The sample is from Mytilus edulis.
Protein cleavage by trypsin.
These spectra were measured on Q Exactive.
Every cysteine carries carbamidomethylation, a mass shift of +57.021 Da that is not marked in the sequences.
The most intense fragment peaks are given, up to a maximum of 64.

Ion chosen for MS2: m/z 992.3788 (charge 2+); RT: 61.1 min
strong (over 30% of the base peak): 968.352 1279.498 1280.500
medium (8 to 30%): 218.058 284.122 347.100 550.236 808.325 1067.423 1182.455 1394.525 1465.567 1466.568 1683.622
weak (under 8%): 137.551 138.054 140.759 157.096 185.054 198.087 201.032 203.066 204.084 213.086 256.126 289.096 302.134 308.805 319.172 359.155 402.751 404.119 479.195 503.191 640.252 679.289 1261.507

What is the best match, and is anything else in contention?
DSVGCADPDVCEEACGSR
How sure: very strong, 99%

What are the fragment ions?
m/z 319.172: y3
m/z 479.195: y4
m/z 550.236: y5
m/z 679.289: y6
m/z 808.325: y7
m/z 968.352: y8
m/z 1067.423: y9
m/z 1182.455: y10
m/z 1279.498: y11
m/z 640.252: y11^2
m/z 1394.525: y12
m/z 1465.567: y13
m/z 203.066: b2
m/z 302.134: b3
m/z 359.155: b4
m/z 1261.507: y11-H2O
m/z 185.054: b2-H2O
m/z 284.122: b3-H2O
m/z 157.096: internal VG
m/z 213.086: internal DP
m/z 218.058: internal GC
m/z 289.096: internal GCA
m/z 347.100: internal CAD
m/z 404.119: internal GCAD
m/z 1280.500: y11+i
m/z 1466.568: y13+i

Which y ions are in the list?
y3, y4, y5, y6, y7, y8, y9, y10, y11, y12 and y13.

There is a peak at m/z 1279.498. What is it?
Peak m/z 1279.498 -> y11: the last 11 residues (PDVCEEACGSR), charge 1+.